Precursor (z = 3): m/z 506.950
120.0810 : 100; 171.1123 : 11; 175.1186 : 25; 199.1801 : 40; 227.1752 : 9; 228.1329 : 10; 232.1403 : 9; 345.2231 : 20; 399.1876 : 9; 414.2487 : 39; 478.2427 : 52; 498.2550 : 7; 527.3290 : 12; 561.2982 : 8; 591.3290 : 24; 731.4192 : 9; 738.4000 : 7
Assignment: LLPTAEVGFLGM(+15.99)VR
Confidence: 90%
Mods: oxidation on M12 | Elemental formula: C69H115N17O19S | Theoretical neutral mass: 1517.8276 Da | Share of listed intensity explained: 88% | Order not shown by the fragments: P3-G8, G11-V13
Peaks accounted for: 175.1186 -> y(1), 478.2427 -> y(4), 591.3290 -> y(5), 738.4000 -> y(6), 227.1752 -> b(2), 414.2487 -> y(4)-CH4SO, 527.3290 -> y(5)-CH4SO, 731.4192 -> y(7)-CH4SO, 199.1801 -> a(2), 171.1123 -> internal LG, 399.1876 -> internal PTAE, 498.2550 -> internal PTAEV, 120.0810 -> imm(F)

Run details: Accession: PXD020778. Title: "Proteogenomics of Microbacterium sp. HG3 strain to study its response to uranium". Organism(s): Microbacterium sp. Digest: trypsin. What were the spectra measured on? Q Exactive HF.